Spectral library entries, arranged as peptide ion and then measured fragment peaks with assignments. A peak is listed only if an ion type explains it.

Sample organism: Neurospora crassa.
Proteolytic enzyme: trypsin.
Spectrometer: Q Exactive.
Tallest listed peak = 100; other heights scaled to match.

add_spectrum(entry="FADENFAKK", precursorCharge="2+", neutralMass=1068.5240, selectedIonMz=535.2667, peakList=[(120.08, 100, "immonium F"), (191.12, 29, "a2"), (129.10, 19, "y1-H2O"), (851.42, 13, "y7"), (922.46, 8, "y8"), (219.11, 7, "b2"), (359.12, 7, "int(DEN)"), (275.21, 7, "y2"), (346.24, 5, "y3"), (736.40, 5, "y6"), (147.11, 5, "y1"), (130.09, 5, "y1-NH3"), (607.36, 4, "y5"), (200.14, 4, "int(AK)"), (245.08, 3, "int(DE)"), (577.22, 3, "b5"), (506.19, 3, "int(DENF)"), (262.12, 3, "int(NF)"), (334.14, 3, "b3"), (493.31, 2, "y4"), (187.07, 2, "int(AD)")])
Match probability: 99%

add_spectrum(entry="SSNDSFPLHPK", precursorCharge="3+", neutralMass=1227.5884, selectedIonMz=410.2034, peakList=[(120.08, 100, "immonium F"), (110.07, 55, "immonium H"), (244.16, 28, "y2"), (348.20, 26, "int(PLH)"), (129.10, 24, "y1-H2O"), (591.36, 19, "y5"), (147.11, 16, "y1"), (147.08, 13, "a2"), (175.07, 9, "b2"), (251.15, 9, "int(LH)"), (296.18, 8, "y5^2"), (381.23, 8, "y3"), (235.12, 8, "int(HP)"), (230.08, 8, "int(ND)"), (202.08, 8, "int(SN)"), (317.11, 7, "int(SND)"), (130.09, 7, "y1-NH3"), (226.15, 7, "y2-H2O")])
Match probability: 99%

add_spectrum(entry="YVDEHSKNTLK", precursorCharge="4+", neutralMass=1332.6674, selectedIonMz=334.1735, peakList=[(136.08, 100, "immonium Y"), (110.07, 41, "immonium H"), (129.10, 28, "y1-H2O"), (147.11, 19, "y1"), (130.09, 18, "y1-NH3"), (235.14, 10, "a2"), (690.41, 8, "y6"), (414.24, 7, "y7^2"), (536.27, 5, "y9^2"), (382.14, 5, "int(DEH)"), (260.20, 5, "y2"), (267.11, 5, "int(EH)"), (249.10, 5, "int(EH-H2O)"), (405.23, 4, "y7-H2O^2"), (475.29, 4, "y4"), (364.12, 3, "int(DEH-H2O)"), (361.24, 3, "y3"), (469.76, 3, "y8-H2O^2"), (102.06, 3, "immonium E"), (527.27, 2, "y9-H2O^2"), (469.17, 2, "int(DEHS)"), (225.10, 2, "int(HS)")])
Match probability: 99%